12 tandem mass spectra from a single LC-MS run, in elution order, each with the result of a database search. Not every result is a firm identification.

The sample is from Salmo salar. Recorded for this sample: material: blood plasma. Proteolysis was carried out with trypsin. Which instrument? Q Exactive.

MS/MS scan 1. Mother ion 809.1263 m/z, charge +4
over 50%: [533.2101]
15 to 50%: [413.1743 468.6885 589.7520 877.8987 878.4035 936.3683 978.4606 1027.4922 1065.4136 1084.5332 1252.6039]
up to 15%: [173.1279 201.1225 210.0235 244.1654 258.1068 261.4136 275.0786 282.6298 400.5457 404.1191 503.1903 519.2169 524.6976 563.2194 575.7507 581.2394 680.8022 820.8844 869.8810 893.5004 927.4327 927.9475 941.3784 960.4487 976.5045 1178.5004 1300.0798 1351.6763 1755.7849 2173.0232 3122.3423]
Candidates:
1. GSHSHGMGGQEIVTVNC[+57.0215]EVFENENSKKEK isolated at M+2 75%
2. GSHSHGMGGQEIVTVN[+0.9840]C[+57.0215]EVFENENSKKEK isolated at M+1 10%
A deamidated peptide is hard to tell from a heavier isotope of the unmodified one.
Measured neutral mass: 3232.476 Da (M+2 peak)
Fragment matches for the first candidate: 976.5045 y8, 1252.6039 y10, 1351.6763 y11, 820.8844 y13^2, 877.8987 y14^2, 927.4327 y15^2, 1027.4922 y17^2, 936.3683 b10, 468.6885 b10^2, 1065.4136 b11, 533.2101 b11^2, 1178.5004 b12, 589.7520 b12^2, 524.6976 b11-17^2, 581.2394 b12-17^2, 680.8022 b14-18^2, 173.1279 VT-28 internal, 201.1225 VT internal, 258.1068 QE internal, 275.0786 NC[+57.0215] internal, 404.1191 NC[+57.0215]E internal, 503.1903 VNC[+57.0215]E internal, 878.4035 y14^2 iso1

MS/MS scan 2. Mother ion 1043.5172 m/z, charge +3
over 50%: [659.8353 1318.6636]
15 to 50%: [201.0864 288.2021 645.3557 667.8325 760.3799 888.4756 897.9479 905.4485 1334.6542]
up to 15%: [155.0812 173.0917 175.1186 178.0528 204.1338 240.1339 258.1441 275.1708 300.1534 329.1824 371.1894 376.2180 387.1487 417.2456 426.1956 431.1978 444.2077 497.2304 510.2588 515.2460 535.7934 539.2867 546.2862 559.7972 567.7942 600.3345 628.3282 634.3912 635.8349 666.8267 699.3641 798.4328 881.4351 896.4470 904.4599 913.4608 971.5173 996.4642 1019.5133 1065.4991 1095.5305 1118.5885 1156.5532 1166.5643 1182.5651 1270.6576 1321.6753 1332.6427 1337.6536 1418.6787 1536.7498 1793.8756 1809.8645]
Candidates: no peptide assigned
Measured neutral mass: 3127.530 Da

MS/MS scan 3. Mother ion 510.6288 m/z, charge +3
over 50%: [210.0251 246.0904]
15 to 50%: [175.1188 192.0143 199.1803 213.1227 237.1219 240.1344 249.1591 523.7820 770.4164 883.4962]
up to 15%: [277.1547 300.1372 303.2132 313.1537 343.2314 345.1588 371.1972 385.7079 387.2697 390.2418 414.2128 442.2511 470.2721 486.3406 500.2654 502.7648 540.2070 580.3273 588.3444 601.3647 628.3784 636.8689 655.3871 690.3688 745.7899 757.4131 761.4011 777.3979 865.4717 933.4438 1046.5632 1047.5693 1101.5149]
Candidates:
1. GSLILYLDK[+57.0215]VSHK 75%
Measured neutral mass: 1528.865 Da
Fragment matches: 371.1972 y3, 470.2721 y4, 655.3871 y5, 770.4164 y6, 385.7079 y6^2, 883.4962 y7, 442.2511 y7^2, 1046.5632 y8, 523.7820 y8^2, 580.3273 y9^2, 636.8689 y10^2, 240.1344 b3-18

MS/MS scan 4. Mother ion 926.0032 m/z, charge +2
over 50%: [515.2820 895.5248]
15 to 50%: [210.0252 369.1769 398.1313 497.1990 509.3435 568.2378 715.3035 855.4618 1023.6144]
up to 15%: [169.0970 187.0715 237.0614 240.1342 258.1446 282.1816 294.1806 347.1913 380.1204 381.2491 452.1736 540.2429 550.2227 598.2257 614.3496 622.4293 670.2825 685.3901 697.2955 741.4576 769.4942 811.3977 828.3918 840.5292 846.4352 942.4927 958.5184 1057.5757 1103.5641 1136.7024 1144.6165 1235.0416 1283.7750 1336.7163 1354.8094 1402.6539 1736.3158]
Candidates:
1. DGAGD[-18.0106]VAFIKPLAVPAAEK 45%
2. D[-18.0106]GAGDVAFIKPLAVPAAEK 40%
The site of the modification is ambiguous.
Measured neutral mass: 1849.992 Da
Fragment matches for the first candidate: 347.1913 y3, 515.2820 y5, 614.3496 y6, 685.3901 y7, 895.5248 y9, 1023.6144 y10, 1136.7024 y11, 1283.7750 y12, 1354.8094 y13, 398.1313 b5, 497.1990 b6, 568.2378 b7, 715.3035 b8, 828.3918 b9, 1336.7163 b14, 258.1446 y2-18, 380.1204 b5-18, 550.2227 b7-18, 697.2955 b8-18, 540.2429 a7, 169.0970 PA internal, 240.1342 PAA internal, 282.1816 PLA internal, 369.1769 PAAE internal, 381.2491 PLAV internal

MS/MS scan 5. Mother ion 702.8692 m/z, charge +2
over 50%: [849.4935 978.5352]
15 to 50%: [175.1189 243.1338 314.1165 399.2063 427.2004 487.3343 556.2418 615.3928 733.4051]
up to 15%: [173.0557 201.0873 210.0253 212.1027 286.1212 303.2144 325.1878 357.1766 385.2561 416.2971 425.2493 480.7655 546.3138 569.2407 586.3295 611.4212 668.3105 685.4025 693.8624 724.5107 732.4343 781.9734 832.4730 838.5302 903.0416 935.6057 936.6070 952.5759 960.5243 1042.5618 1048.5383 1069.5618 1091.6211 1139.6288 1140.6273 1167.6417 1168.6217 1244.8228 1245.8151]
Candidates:
1. C[+39.9949]GLLEFSQALKR 70%
Measured neutral mass: 1403.724 Da
Fragment matches: 175.1189 y1, 303.2144 y2, 416.2971 y3, 487.3343 y4, 615.3928 y5, 849.4935 y7, 425.2493 y7^2, 978.5352 y8, 1091.6211 y9, 546.3138 y9^2, 314.1165 b3, 427.2004 b4, 556.2418 b5, 685.4025 y6-17, 832.4730 y7-17, 960.5243 y8-18, 480.7655 y8-18^2, 286.1212 a3, 399.2063 a4, 693.8624 p-18^2, 243.1338 LE internal

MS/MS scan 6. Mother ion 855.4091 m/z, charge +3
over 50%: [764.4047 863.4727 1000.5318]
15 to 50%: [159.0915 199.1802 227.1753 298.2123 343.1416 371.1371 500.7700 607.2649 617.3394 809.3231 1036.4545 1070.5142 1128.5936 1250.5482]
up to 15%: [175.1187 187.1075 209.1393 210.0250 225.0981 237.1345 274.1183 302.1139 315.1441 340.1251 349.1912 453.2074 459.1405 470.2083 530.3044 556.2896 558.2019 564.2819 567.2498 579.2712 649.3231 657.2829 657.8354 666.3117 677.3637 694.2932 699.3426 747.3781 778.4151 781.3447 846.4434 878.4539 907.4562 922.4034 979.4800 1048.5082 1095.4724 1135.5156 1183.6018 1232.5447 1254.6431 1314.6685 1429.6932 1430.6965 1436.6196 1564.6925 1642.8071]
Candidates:
1. C[+57.0215]N[-17.0265]LVHSDINVDWQHVFSQNLR 75%
Measured neutral mass: 2563.205 Da
Fragment matches: 175.1187 y1, 530.3044 y4, 617.3394 y5, 764.4047 y6, 863.4727 y7, 1000.5318 y8, 500.7700 y8^2, 1128.5936 y9, 1314.6685 y10, 657.8354 y10^2, 1429.6932 y11, 1642.8071 y13, 878.4539 y14^2, 979.4800 y16^2, 371.1371 b3, 470.2083 b4, 607.2649 b5, 694.2932 b6, 809.3231 b7, 922.4034 b8, 1036.4545 b9, 1135.5156 b10, 1250.5482 b11, 1436.6196 b12, 1564.6925 b13, 747.3781 y6-17, 846.4434 y7-17, 556.2896 y9-17^2, 649.3231 y10-17^2, 1232.5447 b11-18, 343.1416 a3, 579.2712 a5, 209.1393 VH-28 internal, 225.0981 HS internal, 237.1345 VH internal, 274.1183 DW-28 internal, 302.1139 DW internal, 315.1441 WQ internal, 340.1251 HSD internal, 453.2074 HSDI internal, 159.0915 immonium W, 1430.6965 y11 iso1

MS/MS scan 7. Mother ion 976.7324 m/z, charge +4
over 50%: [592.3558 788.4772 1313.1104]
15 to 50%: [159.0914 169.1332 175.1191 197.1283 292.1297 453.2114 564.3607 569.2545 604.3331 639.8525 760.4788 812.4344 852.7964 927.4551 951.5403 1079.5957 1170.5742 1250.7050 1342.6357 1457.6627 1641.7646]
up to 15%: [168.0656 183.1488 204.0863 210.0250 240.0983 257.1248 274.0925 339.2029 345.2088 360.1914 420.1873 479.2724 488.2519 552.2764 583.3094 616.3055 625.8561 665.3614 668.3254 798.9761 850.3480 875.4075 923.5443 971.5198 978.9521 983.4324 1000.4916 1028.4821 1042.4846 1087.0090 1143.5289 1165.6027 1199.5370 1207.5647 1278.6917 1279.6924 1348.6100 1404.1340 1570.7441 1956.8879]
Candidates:
1. RAPPGIPVYQQAPLQDDVWEALDGDKDDFLVYDR isolated at M+2 75%
2. RAPPGIPVYQQAPLQ[+0.9840]DDVWEALDGDKDDFLVYDR isolated at M+1 25%
A deamidated peptide is hard to tell from a heavier isotope of the unmodified one.
Measured neutral mass: 3902.900 Da (M+2 peak)
Fragment matches for the first candidate: 175.1191 y1, 453.2114 y3, 552.2764 y4, 665.3614 y5, 812.4344 y6, 927.4551 y7, 1042.4846 y8, 1170.5742 y9, 1342.6357 y11, 1457.6627 y12, 1570.7441 y13, 1641.7646 y14, 1956.8879 y16, 978.9521 y16^2, 1028.4821 y17^2, 1143.5289 y19^2, 875.4075 y22^3, 479.2724 b5, 592.3558 b6, 345.2088 b7^2, 788.4772 b8, 951.5403 b9, 1079.5957 b10, 604.3331 b11^2, 1278.6917 b12, 639.8525 b12^2, 564.3607 a6, 760.4788 a8, 923.5443 a9, 1250.7050 a12, 169.1332 PV-28 internal, 197.1283 PV internal, 257.1248 QQ internal, 292.1297 YQ internal, 339.2029 PLQ internal, 360.1914 PVY internal, 420.1873 YQQ internal, 488.2519 PVYQ internal, 569.2545 PLQDD internal, 616.3055 PVYQQ internal, 668.3254 PLQDDV internal, 159.0914 immonium W, 1279.6924 b12 iso1

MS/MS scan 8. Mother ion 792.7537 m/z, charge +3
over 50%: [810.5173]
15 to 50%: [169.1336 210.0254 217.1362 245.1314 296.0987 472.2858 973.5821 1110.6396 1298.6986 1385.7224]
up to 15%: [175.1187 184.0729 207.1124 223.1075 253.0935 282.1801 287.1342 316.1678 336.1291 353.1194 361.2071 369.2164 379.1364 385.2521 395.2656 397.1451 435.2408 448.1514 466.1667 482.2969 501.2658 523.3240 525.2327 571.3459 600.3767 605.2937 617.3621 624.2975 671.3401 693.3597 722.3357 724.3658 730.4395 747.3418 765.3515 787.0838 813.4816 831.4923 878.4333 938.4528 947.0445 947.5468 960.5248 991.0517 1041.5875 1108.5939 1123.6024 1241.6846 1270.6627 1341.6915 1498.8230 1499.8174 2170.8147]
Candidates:
1. [+43.0058]-DHTSPLALISGMHYPLAQLIR 85%
PTMs: carbamylation on the N-terminus
Measured neutral mass: 2375.239 Da
Stretches of unproven order: D1-H2, P5-A7, P15-L16, A17-I20
Fragment matches: 175.1187 y1, 600.3767 y5, 810.5173 y7, 973.5821 y8, 1110.6396 y9, 1241.6846 y10, 1298.6986 y11, 1385.7224 y12, 1498.8230 y13, 947.0445 y17^2, 296.0987 b2, 397.1451 b3, 765.3515 b7, 878.4333 b8, 379.1364 b3-18, 466.1667 b4-18, 747.3418 b7-18, 787.0838 p-17^3, 282.1801 PLA internal, 395.2656 PLAL internal, 523.3240 PLAQL internal, 947.5468 y17^2 iso1, 1499.8174 y13 iso1

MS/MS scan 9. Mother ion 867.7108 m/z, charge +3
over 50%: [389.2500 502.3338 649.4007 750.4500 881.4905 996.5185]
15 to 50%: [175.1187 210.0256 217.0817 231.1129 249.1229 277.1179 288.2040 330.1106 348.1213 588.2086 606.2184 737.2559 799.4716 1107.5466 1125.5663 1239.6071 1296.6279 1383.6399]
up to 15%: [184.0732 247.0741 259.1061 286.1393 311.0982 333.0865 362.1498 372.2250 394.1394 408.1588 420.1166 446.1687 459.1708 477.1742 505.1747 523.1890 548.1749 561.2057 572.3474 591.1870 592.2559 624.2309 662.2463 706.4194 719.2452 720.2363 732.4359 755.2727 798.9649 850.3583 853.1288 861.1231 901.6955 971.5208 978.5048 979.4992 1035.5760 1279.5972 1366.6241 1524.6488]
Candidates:
1. EFMDTM[+15.9949]LGDC[+57.0215]SGNEDMTFLTLR isolated at M+2 90%
PTMs: oxidation on M6 and carbamidomethylation on C10
Measured neutral mass: 2600.111 Da (M+2 peak)
Stretches of unproven order: E1-F2, M6-C10
Fragment matches: 175.1187 y1, 288.2040 y2, 389.2500 y3, 502.3338 y4, 649.4007 y5, 750.4500 y6, 881.4905 y7, 996.5185 y8, 1125.5663 y9, 1239.6071 y10, 1296.6279 y11, 1383.6399 y12, 277.1179 b2, 408.1588 b3, 523.1890 b4, 624.2309 b5, 372.2250 y3-17, 732.4359 y6-18, 978.5048 y8-18, 979.4992 y8-17, 1107.5466 y9-18, 1279.5972 y11-17, 1366.6241 y12-17, 259.1061 b2-18, 505.1747 b4-18, 606.2184 b5-18, 249.1229 a2, 217.0817 DT internal, 247.0741 MD internal, 286.1393 LGD internal, 330.1106 MDT-18 internal, 333.0865 GDC[+57.0215] internal, 348.1213 MDT internal, 394.1394 FMD internal, 420.1166 GDC[+57.0215]S internal, 446.1687 LGDC[+57.0215] internal

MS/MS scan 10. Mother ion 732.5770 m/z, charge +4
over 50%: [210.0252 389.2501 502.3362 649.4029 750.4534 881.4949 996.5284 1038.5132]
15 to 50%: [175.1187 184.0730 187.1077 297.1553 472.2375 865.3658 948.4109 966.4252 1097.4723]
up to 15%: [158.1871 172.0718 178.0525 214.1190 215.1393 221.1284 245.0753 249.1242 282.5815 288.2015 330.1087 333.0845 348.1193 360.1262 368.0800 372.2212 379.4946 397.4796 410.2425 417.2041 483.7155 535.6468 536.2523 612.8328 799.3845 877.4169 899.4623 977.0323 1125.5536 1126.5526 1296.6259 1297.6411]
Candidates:
1. DVKEFMDTMLGDC[+57.0215]SGNEDMTFLTLR isolated at M+2 98%
PTMs: carbamidomethylation on C13
Measured neutral mass: 2926.279 Da (M+2 peak)
Stretches of unproven order: D1-E4, F5-D7, L10-S14, G15-N16
Fragment matches: 175.1187 y1, 288.2015 y2, 389.2501 y3, 502.3362 y4, 649.4029 y5, 750.4534 y6, 881.4949 y7, 996.5284 y8, 1125.5536 y9, 1296.6259 y11, 472.2375 b4, 865.3658 b7, 966.4252 b8, 483.7155 b8^2, 1097.4723 b9, 372.2212 y3-17, 948.4109 b8-18, 187.1077 a2, 172.0718 GN internal, 215.1393 LT internal, 221.1284 TF-28 internal, 245.0753 ED internal, 249.1242 TF internal, 333.0845 GDC[+57.0215] internal, 348.1193 MDT internal, 536.2523 KEFM internal, 1126.5526 y9 iso1

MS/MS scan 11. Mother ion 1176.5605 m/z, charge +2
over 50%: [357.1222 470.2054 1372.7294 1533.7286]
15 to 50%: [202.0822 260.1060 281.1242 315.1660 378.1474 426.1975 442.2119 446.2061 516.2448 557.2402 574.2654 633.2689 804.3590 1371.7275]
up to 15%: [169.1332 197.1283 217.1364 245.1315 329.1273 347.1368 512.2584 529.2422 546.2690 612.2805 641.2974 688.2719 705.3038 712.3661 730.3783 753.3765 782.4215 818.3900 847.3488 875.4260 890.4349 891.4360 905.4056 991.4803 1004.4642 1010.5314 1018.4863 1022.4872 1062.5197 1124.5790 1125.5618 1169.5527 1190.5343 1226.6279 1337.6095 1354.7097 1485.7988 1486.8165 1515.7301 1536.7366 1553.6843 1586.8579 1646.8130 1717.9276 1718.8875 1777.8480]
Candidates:
1. MQSNIMIPVFGDLTYEFSMK isolated at M+1 99%
PTMs: none
Measured neutral mass: 2351.106 Da (M+1 peak)
Stretches of unproven order: M1-Q2, N4-I5, P8-V9, G11-D12, F17-K20
Fragment matches: 512.2584 y4, 641.2974 y5, 804.3590 y6, 905.4056 y7, 1018.4863 y8, 1190.5343 y10, 1337.6095 y11, 1533.7286 y13, 1646.8130 y14, 1777.8480 y15, 260.1060 b2, 347.1368 b3, 574.2654 b5, 705.3038 b6, 818.3900 b7, 1515.7301 y13-18, 329.1273 b3-18, 557.2402 b5-17, 688.2719 b6-17, 546.2690 a5, 315.1660 SNI internal, 446.2061 SNIM internal, 516.2448 PVFGD internal

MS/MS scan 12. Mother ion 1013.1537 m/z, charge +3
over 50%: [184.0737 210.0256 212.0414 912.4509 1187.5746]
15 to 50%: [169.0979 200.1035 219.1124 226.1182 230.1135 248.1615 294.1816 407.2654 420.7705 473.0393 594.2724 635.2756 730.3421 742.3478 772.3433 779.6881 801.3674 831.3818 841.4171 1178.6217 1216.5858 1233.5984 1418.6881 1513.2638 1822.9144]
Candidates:
1. QGFKGGDYSYTQATIMVFQAVAEYMTK isolated at M+3 60%
Measured neutral mass: 3036.439 Da (M+3 peak)
Fragment matches: 248.1615 y2, 742.3478 y6, 841.4171 y7, 912.4509 y8, 1187.5746 y10